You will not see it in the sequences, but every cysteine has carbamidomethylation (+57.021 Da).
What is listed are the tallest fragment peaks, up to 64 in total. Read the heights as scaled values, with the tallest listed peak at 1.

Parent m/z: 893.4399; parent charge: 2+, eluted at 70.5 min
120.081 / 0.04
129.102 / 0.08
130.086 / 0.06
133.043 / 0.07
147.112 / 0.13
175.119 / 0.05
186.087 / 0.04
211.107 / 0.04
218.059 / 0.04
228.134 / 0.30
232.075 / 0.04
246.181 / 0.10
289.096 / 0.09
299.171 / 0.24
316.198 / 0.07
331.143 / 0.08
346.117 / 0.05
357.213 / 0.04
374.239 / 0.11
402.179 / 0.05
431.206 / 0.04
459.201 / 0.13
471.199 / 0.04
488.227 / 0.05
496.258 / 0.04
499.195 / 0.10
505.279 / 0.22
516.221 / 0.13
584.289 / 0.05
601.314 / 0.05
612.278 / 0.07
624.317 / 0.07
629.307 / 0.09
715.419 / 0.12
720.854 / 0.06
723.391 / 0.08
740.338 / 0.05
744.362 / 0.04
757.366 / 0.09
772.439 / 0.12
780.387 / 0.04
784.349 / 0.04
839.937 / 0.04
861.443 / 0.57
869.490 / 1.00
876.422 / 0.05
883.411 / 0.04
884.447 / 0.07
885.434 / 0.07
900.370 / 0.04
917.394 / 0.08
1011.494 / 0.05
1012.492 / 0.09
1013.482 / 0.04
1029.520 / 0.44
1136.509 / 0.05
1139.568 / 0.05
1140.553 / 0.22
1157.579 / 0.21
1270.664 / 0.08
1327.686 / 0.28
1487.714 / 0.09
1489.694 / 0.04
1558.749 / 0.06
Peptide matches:
1) INACGLQCPGPIMQVK 0.99
Precursor mass error: -4.7 ppm
Explained intensity: 78%
Backbone bonds with an ion: 13 of 15
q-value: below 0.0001
Neutral mass: 1784.865 Da
Stretches of unproven order: I1-N2, P11-I12
Labelled peaks:
869.490: y8
1029.520: y9
228.134: b2
1327.686: y12
299.171: b3
1140.553: y10-NH3
505.279: y4
1157.579: y10
459.201: b4
516.221: b5
147.112: y1
715.419: y6
772.439: y7
374.239: y3
499.195: b5-NH3
246.181: y2
629.307: b6
289.096: int. QC
757.366: b7
1012.492: y9-NH3
1487.714: y13
129.102: y1-H2O
1270.664: y11
917.394: b8
331.143: int. CGL
624.317: int. PGPIMQ
133.043: Imm-C(cam)
612.278: b6-NH3
1558.749: y14
130.086: y1-NH3
402.179: int. LQC
601.314: a6
346.117: int. NAC
740.338: b7-NH3
488.227: a5
744.362: y13++
218.059: int. CG
431.206: a4
232.075: int. AC
357.213: y3-NH3
900.370: b8-NH3
496.258: int. PGPIM
211.107: b2-NH3
186.087: int. NA

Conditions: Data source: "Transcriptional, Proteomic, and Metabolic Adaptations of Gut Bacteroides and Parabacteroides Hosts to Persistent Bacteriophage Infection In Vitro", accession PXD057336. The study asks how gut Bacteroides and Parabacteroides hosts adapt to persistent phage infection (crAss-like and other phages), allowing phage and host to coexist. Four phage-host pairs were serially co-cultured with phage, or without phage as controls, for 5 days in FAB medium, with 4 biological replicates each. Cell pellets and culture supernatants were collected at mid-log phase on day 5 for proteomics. Cleavage enzyme: trypsin. Acquired on Orbitrap Exploris 480 with HCD.